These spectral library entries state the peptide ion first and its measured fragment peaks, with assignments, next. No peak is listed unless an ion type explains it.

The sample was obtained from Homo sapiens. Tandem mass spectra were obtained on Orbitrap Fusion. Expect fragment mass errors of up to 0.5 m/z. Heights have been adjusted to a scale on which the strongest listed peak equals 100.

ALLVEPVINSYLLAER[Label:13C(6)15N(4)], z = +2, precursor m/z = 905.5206
157.08,10.6 (a(2))
185.09,45.8 (y(1) or b(2))
298.17,29.7 (b(3))
314.14,7.4 (y(2))
369.25,4.1 (a(4))
385.18,5.8 (y(3))
386.12,1.9 (y(3) isotope)
397.22,5.1 (b(4))
498.23,5.4 (y(4))
526.30,2.5 (b(5))
611.38,2.7 (y(5))
642.87,7.9 (y(11)++)
774.34,3.0 (y(6))
861.40,6.4 (y(7))
862.35,3.4 (y(7) isotope)
958.45,2.4 (y(8)-NH3)
975.45,16.5 (y(8))
976.48,8.4 (y(8) isotope)
1071.58,1.9 (y(9)-NH3)
1088.61,13.6 (y(9))
1089.55,9.3 (y(9) isotope)
1187.63,4.2 (y(10))
1188.67,3.6 (y(10) isotope)
1266.64,2.8 (y(11)-H2O)
1267.68,3.8 (y(11)-NH3)
1284.66,100.0 (y(11))
1285.64,73.6 (y(11) isotope)
1395.67,3.3 (y(12)-H2O)
1396.63,3.5 (y(12)-NH3)
1397.64,2.1 (y(12)-NH3 isotope)
1413.70,27.1 (y(12))
1414.69,25.7 (y(12) isotope)
1512.72,9.9 (y(13))
1513.79,8.4 (y(13) isotope)
Estimated confidence: confident